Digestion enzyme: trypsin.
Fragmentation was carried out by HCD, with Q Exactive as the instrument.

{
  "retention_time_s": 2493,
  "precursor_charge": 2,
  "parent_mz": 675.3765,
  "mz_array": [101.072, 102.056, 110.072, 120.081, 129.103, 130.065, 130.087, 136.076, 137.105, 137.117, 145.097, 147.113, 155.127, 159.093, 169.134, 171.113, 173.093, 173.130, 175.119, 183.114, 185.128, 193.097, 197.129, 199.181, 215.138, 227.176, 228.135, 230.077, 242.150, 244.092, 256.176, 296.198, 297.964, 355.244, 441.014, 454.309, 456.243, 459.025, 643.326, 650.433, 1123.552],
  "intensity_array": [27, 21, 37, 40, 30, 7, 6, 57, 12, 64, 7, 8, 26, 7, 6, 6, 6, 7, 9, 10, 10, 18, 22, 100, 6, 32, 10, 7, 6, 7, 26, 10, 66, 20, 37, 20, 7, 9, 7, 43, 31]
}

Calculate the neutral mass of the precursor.
With 1.00728 as the proton mass, (m/z − 1.00728) × 2 = 1348.738 Da.

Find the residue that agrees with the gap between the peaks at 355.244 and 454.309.
Gap 99.065: valine (V), residue mass 99.068.

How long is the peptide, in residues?
Its length is 12 residues.

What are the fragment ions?
155.127: y1, 256.176: y2, 355.244: y3, 454.309: y4, 650.433: y6, 1123.552: y10, 227.176: b2, 456.243: b4, 137.117: y1-H2O, 199.181: a2, 296.198: int. PVV, 102.056: imm(E)

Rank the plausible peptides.
1. LLNDEDPVVVTK[Label:13C(6)15N(2)] (0.99)